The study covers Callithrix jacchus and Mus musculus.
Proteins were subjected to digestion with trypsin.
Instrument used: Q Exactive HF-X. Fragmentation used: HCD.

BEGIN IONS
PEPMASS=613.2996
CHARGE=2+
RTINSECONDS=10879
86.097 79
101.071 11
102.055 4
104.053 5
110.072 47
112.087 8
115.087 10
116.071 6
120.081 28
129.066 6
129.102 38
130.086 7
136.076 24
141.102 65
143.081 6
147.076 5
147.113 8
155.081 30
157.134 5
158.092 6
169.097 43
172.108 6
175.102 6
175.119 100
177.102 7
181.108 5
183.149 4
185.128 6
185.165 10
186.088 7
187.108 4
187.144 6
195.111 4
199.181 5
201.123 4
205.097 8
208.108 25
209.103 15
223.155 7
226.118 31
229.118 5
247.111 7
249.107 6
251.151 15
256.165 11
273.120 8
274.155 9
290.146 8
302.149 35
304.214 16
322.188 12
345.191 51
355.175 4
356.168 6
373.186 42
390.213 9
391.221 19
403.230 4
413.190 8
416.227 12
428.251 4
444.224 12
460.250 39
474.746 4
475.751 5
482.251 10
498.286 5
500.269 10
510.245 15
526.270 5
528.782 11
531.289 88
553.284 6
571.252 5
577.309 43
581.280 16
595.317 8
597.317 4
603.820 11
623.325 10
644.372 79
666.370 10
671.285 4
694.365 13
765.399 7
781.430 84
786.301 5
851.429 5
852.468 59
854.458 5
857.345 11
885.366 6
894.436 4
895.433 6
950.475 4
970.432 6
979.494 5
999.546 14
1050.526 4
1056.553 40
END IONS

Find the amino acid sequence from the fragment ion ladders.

Neutral precursor mass: 1224.585 Da, from m/z 613.2996 at charge 2+.

The y series is read from the C-terminus and starts from water plus a proton (19.018):
y1 175.119: +156.101 = R
y2 322.188: +147.069 = F
y 671.285: +349.097 = an unassigned stretch
y 786.301: +115.016 = D
y 857.345: +71.044 = A
y 970.432: +113.087 = L/I
Step from the last y ion to MH+: 255.16 = maybe R + V; order not shown

b ladder from the N-terminus, baseline proton = 1.007:
b2 143.081: +142.074 = perhaps A + A
b3 256.165: +113.084 = L/I

That gives <gap 142.074>LLAD<gap 349.097>FR; these steps do not settle the rest. L = Leu or Ile.

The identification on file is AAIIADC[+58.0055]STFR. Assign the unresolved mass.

142.074 Da is AA, whose residues add up to 142.074.
349.097 Da is C[+58.0055]ST, whose residues add up to 349.094.
Calculated mass 1224.581 Da; observed 1224.585 Da.

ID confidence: 99%
Annotation: 175.119 [y1]; 86.097 [imm(L/I)]; 120.081 [imm(F)]; 322.188 [y2]; 857.345 [y7]; 256.165 [b3]; 115.087 [a2]; 112.087 [imm(R-17)]; 143.081 [b2]; 970.432 [y8]; 158.092 [y1-17]; 786.301 [y6]; 671.285 [y5]